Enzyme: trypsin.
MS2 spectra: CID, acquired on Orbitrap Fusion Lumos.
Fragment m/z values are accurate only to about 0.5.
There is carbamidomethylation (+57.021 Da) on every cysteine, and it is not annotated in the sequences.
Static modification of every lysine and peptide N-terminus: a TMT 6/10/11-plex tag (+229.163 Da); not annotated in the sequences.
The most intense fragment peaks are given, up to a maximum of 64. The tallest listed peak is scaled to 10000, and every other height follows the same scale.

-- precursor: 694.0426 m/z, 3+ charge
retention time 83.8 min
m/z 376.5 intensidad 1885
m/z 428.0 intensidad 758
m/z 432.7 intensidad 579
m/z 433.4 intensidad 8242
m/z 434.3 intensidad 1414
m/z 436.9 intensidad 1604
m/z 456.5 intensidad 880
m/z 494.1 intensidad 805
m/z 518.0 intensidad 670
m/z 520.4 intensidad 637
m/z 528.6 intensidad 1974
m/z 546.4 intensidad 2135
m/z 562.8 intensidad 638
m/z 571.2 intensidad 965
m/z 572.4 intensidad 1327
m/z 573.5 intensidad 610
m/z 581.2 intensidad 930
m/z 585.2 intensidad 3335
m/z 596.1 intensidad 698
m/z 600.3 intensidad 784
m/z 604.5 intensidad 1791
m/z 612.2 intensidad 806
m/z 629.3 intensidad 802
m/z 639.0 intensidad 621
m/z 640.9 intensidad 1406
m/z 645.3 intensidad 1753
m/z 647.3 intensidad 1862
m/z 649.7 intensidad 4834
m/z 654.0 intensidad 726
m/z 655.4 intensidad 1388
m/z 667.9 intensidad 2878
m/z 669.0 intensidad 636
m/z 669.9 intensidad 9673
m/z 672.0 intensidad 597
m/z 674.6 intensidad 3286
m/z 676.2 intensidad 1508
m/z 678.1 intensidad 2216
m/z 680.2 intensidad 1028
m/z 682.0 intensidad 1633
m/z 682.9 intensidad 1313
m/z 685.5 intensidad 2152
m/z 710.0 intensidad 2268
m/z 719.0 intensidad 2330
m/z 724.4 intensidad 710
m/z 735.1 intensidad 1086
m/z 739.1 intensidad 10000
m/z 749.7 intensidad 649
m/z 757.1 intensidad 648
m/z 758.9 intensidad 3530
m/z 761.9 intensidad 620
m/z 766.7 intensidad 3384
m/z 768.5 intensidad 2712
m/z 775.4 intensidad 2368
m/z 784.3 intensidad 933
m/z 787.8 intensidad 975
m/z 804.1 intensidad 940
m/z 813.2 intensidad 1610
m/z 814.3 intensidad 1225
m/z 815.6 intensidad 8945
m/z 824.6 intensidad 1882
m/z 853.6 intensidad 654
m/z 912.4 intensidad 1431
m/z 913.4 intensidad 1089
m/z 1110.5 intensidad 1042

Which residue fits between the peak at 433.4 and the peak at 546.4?
A gap of 113.0 fits leucine or isoleucine (L/I), residue mass 113.1.

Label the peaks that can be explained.
- 433.4: y2
- 434.3: y2 M+1
- 436.9: y6++
- 520.4: y7++
- 546.4: y3
- 585.2: y8++
- 600.3: b4
- 604.5: b10-H3PO4++
- 647.3: y4
- 719.0: b12-H3PO4++
- 758.9: b12-H2O++
- 775.4: y5 or b13-H3PO4++
- 784.3: b6
- 804.1: b14-H3PO4++ or y13-H2O++
- 813.2: y13++
- 815.6: b13-H2O++
- 824.6: b13++
- 912.4: b7

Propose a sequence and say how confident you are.
  LLSGPSQES(ph)PQTLGK, 95%

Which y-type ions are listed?
y2, y3, y4, y6, y7, y8 and y13.

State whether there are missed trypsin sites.
Zero missed sites.